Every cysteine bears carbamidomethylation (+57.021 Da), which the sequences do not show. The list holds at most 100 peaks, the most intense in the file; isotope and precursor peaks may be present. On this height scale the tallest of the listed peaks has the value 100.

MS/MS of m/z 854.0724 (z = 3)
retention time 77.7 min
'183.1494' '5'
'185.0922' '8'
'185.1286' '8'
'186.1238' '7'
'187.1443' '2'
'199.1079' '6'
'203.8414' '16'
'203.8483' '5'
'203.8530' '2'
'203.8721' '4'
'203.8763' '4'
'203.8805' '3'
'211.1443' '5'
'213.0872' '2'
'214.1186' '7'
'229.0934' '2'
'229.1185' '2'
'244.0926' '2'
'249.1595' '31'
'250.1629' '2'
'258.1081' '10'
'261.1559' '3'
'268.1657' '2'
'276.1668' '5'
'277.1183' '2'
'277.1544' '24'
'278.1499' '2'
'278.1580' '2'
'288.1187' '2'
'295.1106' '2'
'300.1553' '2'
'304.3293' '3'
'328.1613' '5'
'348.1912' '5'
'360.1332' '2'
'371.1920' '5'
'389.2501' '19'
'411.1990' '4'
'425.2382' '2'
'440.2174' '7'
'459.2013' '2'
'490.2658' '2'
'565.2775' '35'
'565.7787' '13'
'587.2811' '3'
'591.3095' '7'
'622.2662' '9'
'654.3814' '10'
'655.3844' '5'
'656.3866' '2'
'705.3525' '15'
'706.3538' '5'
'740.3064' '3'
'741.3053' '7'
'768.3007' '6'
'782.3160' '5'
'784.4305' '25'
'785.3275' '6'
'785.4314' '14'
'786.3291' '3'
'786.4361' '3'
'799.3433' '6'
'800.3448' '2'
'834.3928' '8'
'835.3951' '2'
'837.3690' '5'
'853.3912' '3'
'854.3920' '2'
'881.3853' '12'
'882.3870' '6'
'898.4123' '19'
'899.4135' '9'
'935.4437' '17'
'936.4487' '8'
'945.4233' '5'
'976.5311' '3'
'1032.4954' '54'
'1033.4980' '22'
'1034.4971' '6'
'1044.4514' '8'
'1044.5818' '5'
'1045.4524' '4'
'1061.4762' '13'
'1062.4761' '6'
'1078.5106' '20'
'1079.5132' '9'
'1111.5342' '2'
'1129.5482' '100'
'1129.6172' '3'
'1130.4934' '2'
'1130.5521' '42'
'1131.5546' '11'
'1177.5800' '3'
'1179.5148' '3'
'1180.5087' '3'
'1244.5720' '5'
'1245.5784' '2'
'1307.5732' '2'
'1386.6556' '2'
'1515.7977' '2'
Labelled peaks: 185.0922 is internal-DP-CO; 185.1286 is internal-LA; 186.1238 is y3-H2O 2+; 199.1079 is internal-PT; 213.0872 is internal-DP; 214.1186 is internal-NV; 229.0934 is internal-NN; 229.1185 is internal-DI; 244.0926 is internal-EN; 249.1595 is a2; 250.1629 is a2 isotope; 258.1081 is internal-AAD; 276.1668 is y2; 277.1544 is b2; 278.1580 is b2 isotope; 295.1106 is internal-YM; 328.1613 is internal-NNV; 348.1912 is internal-YLA; 360.1332 is internal-MNN; 371.1920 is internal-LAAD; 389.2501 is y3; 440.2174 is b3; 459.2013 is internal-MNNV; 490.2658 is internal-NVYL; 565.2775 is y10 2+; 565.7787 is y10 2+ isotope; 591.3095 is y5; 705.3525 is y6; 706.3538 is y6 isotope; 782.3160 is b6-NH3; 799.3433 is b6; 800.3448 is b6 isotope; 834.3928 is y7; 835.3951 is y7 isotope; 881.3853 is b7-NH3; 882.3870 is b7-NH3 isotope; 898.4123 is b7; 899.4135 is b7 isotope; 935.4437 is y8; 936.4487 is y8 isotope; 1032.4954 is y9; 1033.4980 is y9 isotope; 1034.4971 is y9 2nd isotope; 1044.4514 is b8-NH3; 1045.4524 is b8-NH3 isotope; 1061.4762 is b8; 1062.4761 is b8 isotope; 1111.5342 is y10-H2O; 1129.5482 is y10; 1130.5521 is y10 isotope; 1131.5546 is y10 2nd isotope; 1244.5720 is y11; 1245.5784 is y11 isotope; 1386.6556 is y13
Peptide call: IYYMNNVYLAADPPTENSDITR
Estimated probability: 99%
Modified residues: none; Molecular formula: C113H170N28O38S; Monoisotopic mass: 2559.1952 Da; Mass error: +0.1 ppm; Intensity explained: 73%; Bond coverage: 15 of 21; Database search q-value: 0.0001; Order not shown by the fragments: I1-Y2, M4-N6, S18-D19, T21-R22

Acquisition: The proteins were cleaved with trypsin. Instrument for these spectra: Q Exactive.